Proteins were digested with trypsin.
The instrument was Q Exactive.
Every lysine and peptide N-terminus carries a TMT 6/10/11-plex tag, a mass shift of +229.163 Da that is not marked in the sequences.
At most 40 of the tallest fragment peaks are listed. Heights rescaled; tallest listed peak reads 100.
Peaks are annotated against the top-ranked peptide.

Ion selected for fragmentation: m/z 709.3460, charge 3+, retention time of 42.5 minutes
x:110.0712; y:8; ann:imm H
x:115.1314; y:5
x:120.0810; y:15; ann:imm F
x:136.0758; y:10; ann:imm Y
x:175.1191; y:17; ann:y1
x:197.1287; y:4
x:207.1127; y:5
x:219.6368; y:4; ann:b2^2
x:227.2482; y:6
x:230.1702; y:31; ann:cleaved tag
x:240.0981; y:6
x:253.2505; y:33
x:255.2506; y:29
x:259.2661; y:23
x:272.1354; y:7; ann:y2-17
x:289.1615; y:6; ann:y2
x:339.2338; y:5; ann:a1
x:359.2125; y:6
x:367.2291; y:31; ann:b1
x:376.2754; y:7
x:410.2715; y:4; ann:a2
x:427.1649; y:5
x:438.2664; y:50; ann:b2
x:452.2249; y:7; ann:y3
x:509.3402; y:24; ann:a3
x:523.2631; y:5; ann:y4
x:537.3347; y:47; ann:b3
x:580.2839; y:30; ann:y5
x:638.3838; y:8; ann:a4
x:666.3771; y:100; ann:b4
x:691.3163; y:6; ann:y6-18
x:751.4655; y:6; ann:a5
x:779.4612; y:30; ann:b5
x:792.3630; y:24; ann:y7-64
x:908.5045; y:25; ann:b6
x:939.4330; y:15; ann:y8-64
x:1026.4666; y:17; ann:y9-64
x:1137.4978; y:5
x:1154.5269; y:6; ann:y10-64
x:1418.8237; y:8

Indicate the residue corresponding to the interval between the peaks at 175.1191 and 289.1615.
A residue mass of 114.0429, that of asparagine (N), matches the observed gap of 114.0424.

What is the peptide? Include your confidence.
HAVELEQSFM[Oxidation]EGAYNR
Est. probability: 99%
Alternatives: none

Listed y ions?
y1, y2, y3, y4 and y5.

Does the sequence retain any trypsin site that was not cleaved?
There are none.

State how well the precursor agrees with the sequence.
Taking 709.3440 as the calculated m/z, the error equals +2.8 ppm.

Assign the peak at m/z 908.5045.
Ion b6 is the peak at m/z 908.5045: the first 6 residues (HAVELE), charge 1+.